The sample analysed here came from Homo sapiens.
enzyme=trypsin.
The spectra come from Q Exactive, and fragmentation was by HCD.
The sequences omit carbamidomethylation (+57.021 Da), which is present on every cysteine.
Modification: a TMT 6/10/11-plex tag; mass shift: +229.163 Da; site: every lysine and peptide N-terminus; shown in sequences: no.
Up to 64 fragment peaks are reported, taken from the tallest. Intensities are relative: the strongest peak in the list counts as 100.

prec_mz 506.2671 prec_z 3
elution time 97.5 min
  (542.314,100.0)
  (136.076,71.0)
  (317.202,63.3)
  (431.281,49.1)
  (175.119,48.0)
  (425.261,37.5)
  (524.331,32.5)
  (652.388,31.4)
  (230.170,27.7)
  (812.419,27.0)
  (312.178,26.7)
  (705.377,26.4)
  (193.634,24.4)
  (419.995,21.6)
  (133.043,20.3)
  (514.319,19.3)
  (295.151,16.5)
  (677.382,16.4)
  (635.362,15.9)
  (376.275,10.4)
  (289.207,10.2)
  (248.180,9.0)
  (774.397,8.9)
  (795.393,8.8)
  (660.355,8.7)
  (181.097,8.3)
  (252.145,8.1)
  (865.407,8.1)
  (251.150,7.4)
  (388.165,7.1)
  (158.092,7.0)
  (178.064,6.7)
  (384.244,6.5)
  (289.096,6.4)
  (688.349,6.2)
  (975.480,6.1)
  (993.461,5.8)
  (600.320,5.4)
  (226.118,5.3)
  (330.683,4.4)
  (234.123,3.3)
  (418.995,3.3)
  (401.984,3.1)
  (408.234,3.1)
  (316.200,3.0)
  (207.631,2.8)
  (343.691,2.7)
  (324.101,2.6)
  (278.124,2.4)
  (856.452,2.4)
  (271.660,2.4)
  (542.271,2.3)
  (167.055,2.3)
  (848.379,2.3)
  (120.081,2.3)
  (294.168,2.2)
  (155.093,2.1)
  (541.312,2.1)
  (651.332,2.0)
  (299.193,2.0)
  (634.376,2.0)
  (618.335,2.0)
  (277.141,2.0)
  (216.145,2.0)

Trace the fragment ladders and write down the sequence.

A precursor at m/z 506.2671 with charge 3+ means a neutral mass of 1515.779 Da.

y series (read from the C-terminus; start 19.018, water plus a proton):
y1 175.119: +156.101 = R
y2 312.178: +137.059 = H
y3 425.261: +113.083 = L/I
y4 524.331: +99.070 = V
y5 652.388: +128.057 = Q
y6 812.419: +160.031 = C(+57.02)
y7 975.480: +163.061 = Y
The whole peptide (MH+) lies 541.31 above the last y ion, matching a stretch that the mass alone does not identify

Series: b; read from: N-terminus; start: a proton (1.007):
b1 317.202: +316.195 = S with the terminal +229.16
b3 542.314: +225.112 = a gap that may be P + Q (this step gives no order)
b4 705.377: +163.063 = Y
b5 865.407: +160.030 = C(+57.02)
b6 993.461: +128.054 = Q

From these steps alone: S[225.112 Da]YCQVLHR. L stands for leucine or isoleucine, which have the same mass.

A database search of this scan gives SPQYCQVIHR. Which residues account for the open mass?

- PQ: calculated 225.111, observed 225.112
Whole peptide: calculated 1515.782 Da, measured 1515.779.

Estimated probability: 0.99
Fragment matches:
133.043 → immonium C(cam)
136.076 → immonium Y
158.092 → y1-NH3+
175.119 → y1+
226.118 → PQ internal
230.170 → tag ion
251.150 → IH internal
289.096 → CQ internal
289.207 → a1+
294.168 → y2-H2O+
295.151 → y2-NH3+
312.178 → y2+
317.202 → b1+
324.101 → YC internal
388.165 → CQV internal
408.234 → y3-NH3+
425.261 → y3+
514.319 → a3+
524.331 → y4+
542.314 → b3+
635.362 → y5-NH3+
652.388 → y5+
677.382 → a4+
688.349 → b4-NH3+
705.377 → b4+
795.393 → y6-NH3+
812.419 → y6+
848.379 → b5-NH3+
865.407 → b5+
975.480 → y7+
993.461 → b6+